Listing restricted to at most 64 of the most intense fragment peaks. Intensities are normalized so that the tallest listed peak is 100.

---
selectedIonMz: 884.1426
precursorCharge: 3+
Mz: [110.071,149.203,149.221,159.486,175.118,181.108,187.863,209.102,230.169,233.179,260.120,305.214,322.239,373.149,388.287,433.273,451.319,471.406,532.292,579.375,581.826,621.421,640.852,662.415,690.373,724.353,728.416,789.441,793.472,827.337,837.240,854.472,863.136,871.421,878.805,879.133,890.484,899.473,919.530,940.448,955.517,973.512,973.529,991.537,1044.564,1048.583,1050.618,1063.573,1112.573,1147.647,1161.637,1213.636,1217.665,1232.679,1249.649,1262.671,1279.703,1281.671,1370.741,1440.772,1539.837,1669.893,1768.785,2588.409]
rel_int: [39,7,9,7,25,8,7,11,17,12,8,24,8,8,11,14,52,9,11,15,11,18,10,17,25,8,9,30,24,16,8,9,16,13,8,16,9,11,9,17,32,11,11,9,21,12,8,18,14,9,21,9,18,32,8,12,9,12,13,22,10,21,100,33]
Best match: [TMTpro]-QEQVTTAVAHAVEQQM[Oxidation]QK[TMTpro], probability 99%
Modifications: a TMTpro tag on the N-terminus, oxidation on M16 and a TMTpro tag on K18 | Chemical formula: C100[13C]14H190N28[15N]4O37S | Calculated monoisotopic mass: 2649.4041 Da | Precursor mass error: +0.7 ppm | Share of listed intensity explained: 35% | Bond coverage: 13 of 17 | From protein: Calcium homeostasis endoplasmic reticulum protein (Cherp, Q8CGZ0)
Marked peaks: 451.32 y1, 579.38 y2, 854.47 y4, 1281.67 y8, 433.27 b1, 690.37 b3, 789.44 b4, 890.48 b5, 991.54 b6, 1161.64 b8, 1232.68 b9, 1440.77 b11, 1539.84 b12, 662.42 y3-CH4SO, 973.53 b6-H2O, 1044.56 b7-H2O, 110.07 imm. H, 305.21 cleaved tag

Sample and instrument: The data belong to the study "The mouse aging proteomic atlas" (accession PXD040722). Material from Mus musculus was analysed. Digestion was done with trypsin. Data were collected on Orbitrap Fusion Lumos.